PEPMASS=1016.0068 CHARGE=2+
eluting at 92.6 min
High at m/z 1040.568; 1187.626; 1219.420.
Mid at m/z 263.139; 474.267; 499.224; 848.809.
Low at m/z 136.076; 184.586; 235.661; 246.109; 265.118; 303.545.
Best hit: LTYTSDYFPQLLDLGER (0.60)
Precursor neutral mass: 2029.999 Da
Assignments: [(474.267, "y4"), (1040.568, "y9"), (1187.626, "y10"), (265.118, "internal-TY"), (136.076, "imm. Y")]

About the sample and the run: The specimen is from Chlamydomonas reinhardtii. The sample: material: cells, membrane-enriched pellet; treatment: UV-B; time: 16 h; medium: High Salt Medium. Proteins were subjected to digestion with trypsin. Spectra were acquired on Q Exactive HF.